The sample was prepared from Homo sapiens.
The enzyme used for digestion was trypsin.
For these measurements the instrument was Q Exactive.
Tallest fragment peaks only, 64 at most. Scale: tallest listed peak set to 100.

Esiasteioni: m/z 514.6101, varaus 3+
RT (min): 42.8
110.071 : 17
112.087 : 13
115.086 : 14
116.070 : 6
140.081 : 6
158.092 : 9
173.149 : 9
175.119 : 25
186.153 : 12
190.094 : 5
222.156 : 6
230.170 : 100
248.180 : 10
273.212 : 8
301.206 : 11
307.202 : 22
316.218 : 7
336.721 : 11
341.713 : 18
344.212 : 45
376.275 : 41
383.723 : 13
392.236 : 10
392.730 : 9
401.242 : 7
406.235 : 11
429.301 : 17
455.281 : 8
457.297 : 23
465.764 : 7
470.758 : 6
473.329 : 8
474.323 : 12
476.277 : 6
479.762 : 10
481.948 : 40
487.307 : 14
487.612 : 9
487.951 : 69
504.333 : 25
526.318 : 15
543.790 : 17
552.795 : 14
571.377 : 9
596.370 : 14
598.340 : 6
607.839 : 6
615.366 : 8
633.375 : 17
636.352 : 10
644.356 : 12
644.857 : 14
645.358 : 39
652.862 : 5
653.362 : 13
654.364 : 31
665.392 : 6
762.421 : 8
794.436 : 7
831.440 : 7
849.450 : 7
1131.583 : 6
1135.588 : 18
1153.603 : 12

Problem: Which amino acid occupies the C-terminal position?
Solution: Lysine, i.e. K.

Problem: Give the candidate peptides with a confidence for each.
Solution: (tmt)-NLRS(ph)EEQK(tmt)
Match confidence: near certain, 99%

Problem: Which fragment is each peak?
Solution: 112.087 = immonium R-NH3, 230.170 = whole tag, 307.202 = b3 2+, 316.218 = a1, 341.713 = b4-H3PO4 2+, 344.212 = b1, 376.275 = y1, 406.235 = b5-H3PO4 2+, 429.301 = a2, 457.297 = b2, 470.758 = b6-H3PO4 2+, 481.948 = precursor-H3PO4 3+, 487.307 = y2-NH3, 504.333 = y2, 596.370 = b3-NH3, 615.366 = y3-H2O, 633.375 = y3, 762.421 = y4, 831.440 = y5-H3PO4

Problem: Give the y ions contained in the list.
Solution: y1, y2, y3 and y4.

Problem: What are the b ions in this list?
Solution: b1, b2 and b3.